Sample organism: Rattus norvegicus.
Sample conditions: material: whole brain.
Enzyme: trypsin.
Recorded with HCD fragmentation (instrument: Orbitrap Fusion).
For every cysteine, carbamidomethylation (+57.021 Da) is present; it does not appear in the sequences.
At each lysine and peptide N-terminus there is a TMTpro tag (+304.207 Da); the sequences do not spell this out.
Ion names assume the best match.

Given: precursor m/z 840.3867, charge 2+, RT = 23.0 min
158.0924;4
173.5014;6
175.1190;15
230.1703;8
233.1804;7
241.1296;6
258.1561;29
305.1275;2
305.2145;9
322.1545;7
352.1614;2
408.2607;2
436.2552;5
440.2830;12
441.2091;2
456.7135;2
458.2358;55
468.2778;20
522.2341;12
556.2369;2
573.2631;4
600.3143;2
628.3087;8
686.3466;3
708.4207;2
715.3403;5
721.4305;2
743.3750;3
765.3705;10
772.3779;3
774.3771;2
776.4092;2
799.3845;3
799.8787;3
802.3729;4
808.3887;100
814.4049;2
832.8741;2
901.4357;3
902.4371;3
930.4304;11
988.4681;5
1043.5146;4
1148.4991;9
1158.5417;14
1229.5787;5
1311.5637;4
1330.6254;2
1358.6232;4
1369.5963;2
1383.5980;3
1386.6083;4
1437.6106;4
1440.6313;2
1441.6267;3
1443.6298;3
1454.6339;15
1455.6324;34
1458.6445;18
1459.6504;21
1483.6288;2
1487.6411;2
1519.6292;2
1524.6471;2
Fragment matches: 175.12: y1, 322.15: y2, 522.23: y4, 468.28: b1, 628.31: b2, 715.34: b3, 802.37: b4, 930.43: b5, 1043.51: b6, 1158.54: b7, 1229.58: b8, 1358.62: b9, 158.09: y1-NH3, 258.16: y2-CH4SO, 305.13: y2-NH3, 458.24: y4-CH4SO, 573.26: y5-CH4SO, 686.35: y6-CH4SO, 814.40: y7-CH4SO, 901.44: y8-CH4SO, 988.47: y9-CH4SO, 1148.50: y10-CH4SO, 1487.64: b10-H2O, 440.28: a1, 600.31: a2, 774.38: a4, 902.44: a5, 1330.63: a9, 808.39: prec-CH4SO++, 305.21: tag ion
Call: YCSSQIDAEM(+15.99)R [99%]
Modifications: oxidation on M10
Calculated mass: 1678.7615 Da
Share of listed intensity explained: 65%
Backbone bonds with an ion: 10 of 10
Taxon: Rattus norvegicus
Neutral mass: 1678.759 Da
Residues the ladder does not order: none